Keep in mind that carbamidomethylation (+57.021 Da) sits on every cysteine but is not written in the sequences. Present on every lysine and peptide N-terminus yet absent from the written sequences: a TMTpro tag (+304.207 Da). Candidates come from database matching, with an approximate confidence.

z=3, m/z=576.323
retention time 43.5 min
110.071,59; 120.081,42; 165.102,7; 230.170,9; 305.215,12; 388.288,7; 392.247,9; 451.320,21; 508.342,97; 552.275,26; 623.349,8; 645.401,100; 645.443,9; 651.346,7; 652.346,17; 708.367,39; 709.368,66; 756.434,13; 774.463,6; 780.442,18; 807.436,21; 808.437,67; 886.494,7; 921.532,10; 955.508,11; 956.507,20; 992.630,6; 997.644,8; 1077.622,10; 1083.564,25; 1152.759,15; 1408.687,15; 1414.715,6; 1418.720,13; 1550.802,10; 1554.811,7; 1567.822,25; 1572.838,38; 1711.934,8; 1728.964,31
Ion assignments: 451.320 = y1, 508.342 = y2, 645.401 = y3, 392.247 = b1, 552.275 = b2, 651.346 = b3, 708.367 = b4, 807.436 = b5, 756.434 = y4-17, 623.349 = a3, 110.071 = immonium H, 120.081 = immonium F, 305.215 = cleaved tag
Assignment: SCVGVFQHGK
Estimated confidence: 0.99
Molecular formula: C64[13C]14H125N17[15N]4O20S
Monoisotopic mass: 1725.9482 Da
Cleavages seen: 8 of 9
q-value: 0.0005
Cleavage: one end was not made by the enzyme

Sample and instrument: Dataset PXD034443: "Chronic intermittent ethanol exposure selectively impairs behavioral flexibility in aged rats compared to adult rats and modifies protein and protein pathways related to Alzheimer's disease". Species of origin: Rattus norvegicus. Proteins were proteolysed with trypsin. Spectra were acquired on Q Exactive HF.